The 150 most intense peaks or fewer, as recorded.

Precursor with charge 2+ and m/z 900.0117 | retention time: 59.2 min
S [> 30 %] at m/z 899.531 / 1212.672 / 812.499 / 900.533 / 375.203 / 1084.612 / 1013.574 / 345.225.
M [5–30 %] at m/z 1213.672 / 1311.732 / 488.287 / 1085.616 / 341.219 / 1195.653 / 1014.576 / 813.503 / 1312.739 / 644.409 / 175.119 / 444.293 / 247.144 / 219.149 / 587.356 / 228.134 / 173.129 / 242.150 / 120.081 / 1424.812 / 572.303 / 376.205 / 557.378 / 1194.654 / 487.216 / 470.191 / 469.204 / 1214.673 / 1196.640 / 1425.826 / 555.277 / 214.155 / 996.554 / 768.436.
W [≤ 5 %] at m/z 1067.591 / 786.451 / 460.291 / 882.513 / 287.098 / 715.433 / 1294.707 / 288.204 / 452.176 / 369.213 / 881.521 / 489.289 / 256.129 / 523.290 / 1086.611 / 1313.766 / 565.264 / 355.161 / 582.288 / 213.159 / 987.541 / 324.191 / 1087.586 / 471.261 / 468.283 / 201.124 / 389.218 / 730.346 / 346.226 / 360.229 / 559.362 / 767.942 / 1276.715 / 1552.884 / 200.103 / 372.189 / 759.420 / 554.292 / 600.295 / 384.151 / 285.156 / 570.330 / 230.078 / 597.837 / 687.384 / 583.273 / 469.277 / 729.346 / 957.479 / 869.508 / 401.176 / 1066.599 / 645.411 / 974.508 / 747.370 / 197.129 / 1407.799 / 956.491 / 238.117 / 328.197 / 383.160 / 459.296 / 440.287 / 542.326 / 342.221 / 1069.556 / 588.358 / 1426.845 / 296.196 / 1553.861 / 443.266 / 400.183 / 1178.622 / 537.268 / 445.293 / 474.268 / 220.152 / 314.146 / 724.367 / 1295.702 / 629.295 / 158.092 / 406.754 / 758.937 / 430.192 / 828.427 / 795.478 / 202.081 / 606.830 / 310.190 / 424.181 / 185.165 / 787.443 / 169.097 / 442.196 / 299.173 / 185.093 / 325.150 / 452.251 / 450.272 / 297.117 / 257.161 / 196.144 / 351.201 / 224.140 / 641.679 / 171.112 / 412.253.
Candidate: FVQLVQANSPASLVGLR (almost certain, 99%)
Modified residues: none
Calculated mass: 1798.0101 Da
Precursor mass error: -0.7 ppm
Backbone bonds with an ion: 14 of 16
Protein's organism: Homo sapiens
Observed mass: 1798.009 Da
Order not shown by the fragments: F1-V2, P10-A11
Annotated peaks:
| m/z | ion |
|---|---|
| 120.081 | imm(F) |
| 158.092 | y1-NH3 |
| 169.097 | PA internal |
| 171.112 | GL internal |
| 173.129 | SL-CO internal |
| 175.119 | y1 |
| 185.093 | SP internal |
| 185.165 | LV-CO internal |
| 200.103 | QA internal |
| 201.124 | SL internal |
| 202.081 | NS internal |
| 213.159 | LV internal |
| 214.155 | QL-CO internal |
| 219.149 | a2 |
| 220.152 | a2 M+1 |
| 228.134 | VQ internal |
| 238.117 | SPA-H2O internal |
| 242.150 | QL internal |
| 247.144 | b2 |
| 256.129 | SPA internal |
| 288.204 | y2 |
| 299.173 | VQA internal |
| 314.146 | QAN internal |
| 328.197 | y3-NH3 |
| 341.219 | VQL internal |
| 342.221 | VQL internal M+1 |
| 345.225 | y3 |
| 346.226 | y3 M+1 |
| 369.213 | PASL internal |
| 375.203 | b3 |
| 376.205 | b3 M+1 |
| 401.176 | QANS internal |
| 406.754 | y8 2+ |
| 412.253 | LVQA internal |
| 440.287 | VQLV internal |
| 444.293 | y4 |
| 445.293 | y4 M+1 |
| 450.272 | y9 2+ |
| 460.291 | a4 |
| 468.283 | PASLV internal |
| 469.277 | QLVQ internal |
| 471.261 | b4-NH3 |
| 488.287 | b4 |
| 489.289 | b4 M+1 |
| 557.378 | y5 |
| 559.362 | a5 |
| 570.330 | b5-NH3 |
| 587.356 | b5 |
| 588.358 | b5 M+1 |
| 597.837 | y12-H2O 2+ |
| 644.409 | y6 |
| 645.411 | y6 M+1 |
| 767.942 | y15-H2O 2+ |
| 768.436 | b7-H2O |
| 786.451 | b7 |
| 795.478 | y8-NH3 |
| 812.499 | y8 |
| 813.503 | y8 M+1 |
| 881.521 | y9-H2O |
| 882.513 | y9-NH3 |
| 996.554 | y10-NH3 |
| 1013.574 | y10 |
| 1014.576 | y10 M+1 |
| 1066.599 | y11-H2O |
| 1067.591 | y11-NH3 |
| 1084.612 | y11 |
| 1085.616 | y11 M+1 |
| 1086.611 | y11 M+2 |
| 1194.654 | y12-H2O |
| 1195.653 | y12-NH3 |
| 1212.672 | y12 |
| 1213.672 | y12 M+1 |
| 1214.673 | y12 M+2 |
| 1294.707 | y13-NH3 |
| 1295.702 | y13-NH3 M+1 |
| 1311.732 | y13 |
| 1312.739 | y13 M+1 |
| 1407.799 | y14-NH3 |
| 1424.812 | y14 |
| 1425.826 | y14 M+1 |
| 1552.884 | y15 |

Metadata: This sample is of Homo sapiens origin. MS2 fragmentation method: HCD.